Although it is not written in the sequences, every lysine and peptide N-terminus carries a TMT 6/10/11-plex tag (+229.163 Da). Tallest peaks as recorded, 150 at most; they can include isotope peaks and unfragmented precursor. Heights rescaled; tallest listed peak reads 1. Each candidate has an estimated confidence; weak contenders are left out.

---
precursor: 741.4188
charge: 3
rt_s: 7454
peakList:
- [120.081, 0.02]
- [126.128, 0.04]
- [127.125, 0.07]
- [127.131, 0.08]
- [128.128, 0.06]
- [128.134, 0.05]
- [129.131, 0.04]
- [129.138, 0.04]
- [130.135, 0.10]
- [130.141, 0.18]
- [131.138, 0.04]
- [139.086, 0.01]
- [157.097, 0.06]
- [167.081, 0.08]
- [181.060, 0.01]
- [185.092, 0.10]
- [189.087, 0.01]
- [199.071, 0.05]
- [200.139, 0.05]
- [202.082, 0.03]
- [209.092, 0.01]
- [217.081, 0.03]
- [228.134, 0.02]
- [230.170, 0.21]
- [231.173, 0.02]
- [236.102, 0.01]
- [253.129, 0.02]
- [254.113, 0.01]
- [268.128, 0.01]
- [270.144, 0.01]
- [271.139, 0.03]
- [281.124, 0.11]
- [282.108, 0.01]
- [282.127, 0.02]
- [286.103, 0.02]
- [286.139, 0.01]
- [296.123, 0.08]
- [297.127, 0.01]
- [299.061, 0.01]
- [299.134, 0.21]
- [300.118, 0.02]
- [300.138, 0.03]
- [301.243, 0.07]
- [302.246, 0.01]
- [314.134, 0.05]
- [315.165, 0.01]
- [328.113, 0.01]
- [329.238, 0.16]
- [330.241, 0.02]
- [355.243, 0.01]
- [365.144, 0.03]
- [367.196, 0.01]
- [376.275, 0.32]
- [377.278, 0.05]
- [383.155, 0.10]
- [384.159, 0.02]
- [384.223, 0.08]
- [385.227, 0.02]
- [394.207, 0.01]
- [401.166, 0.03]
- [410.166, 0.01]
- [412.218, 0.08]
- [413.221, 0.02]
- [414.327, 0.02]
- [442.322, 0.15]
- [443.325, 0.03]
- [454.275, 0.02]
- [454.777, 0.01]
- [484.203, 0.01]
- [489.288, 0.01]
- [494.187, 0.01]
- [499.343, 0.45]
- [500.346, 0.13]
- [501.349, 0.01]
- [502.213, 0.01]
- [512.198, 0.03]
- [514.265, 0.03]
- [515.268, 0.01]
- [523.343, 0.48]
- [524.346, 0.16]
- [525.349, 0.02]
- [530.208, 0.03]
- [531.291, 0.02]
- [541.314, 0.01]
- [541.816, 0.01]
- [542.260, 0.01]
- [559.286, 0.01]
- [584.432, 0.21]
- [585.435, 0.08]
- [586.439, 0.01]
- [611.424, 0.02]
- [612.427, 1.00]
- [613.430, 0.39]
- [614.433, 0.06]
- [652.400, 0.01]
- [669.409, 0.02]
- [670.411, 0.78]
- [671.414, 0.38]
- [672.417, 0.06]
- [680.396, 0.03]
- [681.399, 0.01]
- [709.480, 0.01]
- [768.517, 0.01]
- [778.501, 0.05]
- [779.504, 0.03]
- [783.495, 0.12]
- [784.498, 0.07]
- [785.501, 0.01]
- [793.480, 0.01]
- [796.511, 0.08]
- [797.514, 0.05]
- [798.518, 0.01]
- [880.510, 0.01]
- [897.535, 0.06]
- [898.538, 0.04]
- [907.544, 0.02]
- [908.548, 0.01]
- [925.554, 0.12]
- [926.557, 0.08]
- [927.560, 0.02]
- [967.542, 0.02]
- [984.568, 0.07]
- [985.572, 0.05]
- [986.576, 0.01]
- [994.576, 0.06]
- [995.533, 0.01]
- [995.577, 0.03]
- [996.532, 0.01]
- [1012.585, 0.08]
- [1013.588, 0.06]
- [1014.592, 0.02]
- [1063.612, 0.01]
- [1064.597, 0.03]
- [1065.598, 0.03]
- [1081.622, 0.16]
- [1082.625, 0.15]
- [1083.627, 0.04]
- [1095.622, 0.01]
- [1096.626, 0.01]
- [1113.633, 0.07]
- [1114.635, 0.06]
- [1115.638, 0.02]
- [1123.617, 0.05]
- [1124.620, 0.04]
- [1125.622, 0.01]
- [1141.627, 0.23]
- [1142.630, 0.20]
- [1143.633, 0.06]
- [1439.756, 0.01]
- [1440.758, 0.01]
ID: VIGLPSESEPSNIFFK (0.99)
Mods: only the fixed ones
Formula: C98[13C]8H166N20[15N]2O29
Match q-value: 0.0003
Organism: Drosophila melanogaster
Observed mass: 2221.235 Da
Order not fixed by the main ion series: none
Ions assigned: 376.275 = y1, 523.343 = y2, 670.411 = y3, 783.495 = y4, 897.535 = y5, 984.568 = y6, 1081.622 = y7, 541.314 = y7++, 329.238 = b1, 442.322 = b2, 499.343 = b3, 612.427 = b4, 709.480 = b5, 796.511 = b6, 925.554 = b7, 1012.585 = b8, 1141.627 = b9, 1439.756 = b12, 652.400 = y3-H2O, 880.510 = y5-NH3, 967.542 = y6-NH3, 1063.612 = y7-H2O, 1064.597 = y7-NH3, 778.501 = b6-H2O, 907.544 = b7-H2O, 994.576 = b8-H2O, 1123.617 = b9-H2O, 301.243 = a1, 414.327 = a2, 584.432 = a4, 768.517 = a6, 1113.633 = a9, 157.097 = PS-CO internal, 167.081 = PS-H2O internal, 185.092 = PS internal, 189.087 = SE-CO internal, 199.071 = SE-H2O internal, 200.139 = NI-CO internal, 202.082 = SN internal, 217.081 = SE internal, 228.134 = NI internal, 281.124 = PSN-H2O internal, 296.123 = PSE-H2O internal, 299.134 = PSN internal, 314.134 = PSE internal, 315.165 = SNI internal, 401.166 = PSES internal, 412.218 = PSNI internal, 530.208 = PSESE internal, 559.286 = PSNIF internal, 120.081 = immonium F, 230.170 = intact tag, 126.128 = reporter, 127.125 = reporter, 127.131 = reporter, 128.128 = reporter, 128.134 = reporter, 129.131 = reporter, 129.138 = reporter, 130.135 = reporter, 130.141 = reporter, 131.138 = reporter, 231.173 = intact tag isotope, 282.127 = PSN-H2O internal isotope, 297.127 = PSE-H2O internal isotope, 300.138 = PSN internal isotope, 302.246 = a1 isotope, 330.241 = b1 isotope, 377.278 = y1 isotope, 413.221 = PSNI internal isotope, 443.325 = b2 isotope, 500.346 = b3 isotope, 501.349 = b3 2nd isotope, 524.346 = y2 isotope, 525.349 = y2 2nd isotope, 541.816 = y7++ isotope, 585.435 = a4 isotope, 586.439 = a4 2nd isotope, 613.430 = b4 isotope, 614.433 = b4 2nd isotope, 671.414 = y3 isotope, 672.417 = y3 2nd isotope, 779.504 = b6-H2O isotope, 784.498 = y4 isotope, 785.501 = y4 2nd isotope, 797.514 = b6 isotope, 798.518 = b6 2nd isotope, 898.538 = y5 isotope, 908.548 = b7-H2O isotope, 926.557 = b7 isotope, 927.560 = b7 2nd isotope, 985.572 = y6 isotope, 986.576 = y6 2nd isotope, 995.577 = b8-H2O isotope, 1013.588 = b8 isotope, 1014.592 = b8 2nd isotope, 1065.598 = y7-NH3 isotope, 1082.625 = y7 isotope, 1083.627 = y7 2nd isotope, 1114.635 = a9 isotope, 1115.638 = a9 2nd isotope, 1124.620 = b9-H2O isotope, 1125.622 = b9-H2O 2nd isotope, 1142.630 = b9 isotope, 1143.633 = b9 2nd isotope, 1440.758 = b12 isotope

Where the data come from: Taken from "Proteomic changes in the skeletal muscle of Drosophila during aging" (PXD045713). Sample origin: Drosophila melanogaster. Sample details: run type: fraction series; strain: w1118; material: thorax (skeletal muscle), male; mixed conditions: age 1 week and 8 weeks; fraction: 4. Cleavage enzyme: trypsin. Fragmentation was carried out by HCD, with Orbitrap Fusion as the instrument.